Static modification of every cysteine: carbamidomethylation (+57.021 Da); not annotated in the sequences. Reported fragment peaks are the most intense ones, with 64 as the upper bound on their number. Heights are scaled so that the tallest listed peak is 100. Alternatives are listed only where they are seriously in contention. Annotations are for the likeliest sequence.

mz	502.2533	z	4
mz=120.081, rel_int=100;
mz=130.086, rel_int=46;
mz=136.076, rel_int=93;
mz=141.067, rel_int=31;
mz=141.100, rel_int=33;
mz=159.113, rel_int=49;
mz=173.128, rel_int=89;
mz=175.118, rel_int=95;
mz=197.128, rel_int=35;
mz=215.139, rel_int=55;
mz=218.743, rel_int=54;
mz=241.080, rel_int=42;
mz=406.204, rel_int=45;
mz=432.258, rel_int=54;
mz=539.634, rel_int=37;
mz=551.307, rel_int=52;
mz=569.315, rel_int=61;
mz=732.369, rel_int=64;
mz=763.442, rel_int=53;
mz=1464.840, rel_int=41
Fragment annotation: 175.118 = y1, 136.076 = Y immonium, 732.369 = y6, 569.315 = y5, 432.258 = y4, 551.307 = y5-H2O
Interpretation: IAHHMAEIEELYHSAVR
Probability: 0.90
Could also be: n/a
PTMs: none; Explained intensity: 37%; Cleavages seen: 4 of 16; Order taken from the database: I1-L11, S14-V16

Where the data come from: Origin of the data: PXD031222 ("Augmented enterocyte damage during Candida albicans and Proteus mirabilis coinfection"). Species listed for the study: Candida albicans and Proteus mirabilis HI4320. Digested with trypsin. Mass spectrometer used: Q Exactive HF.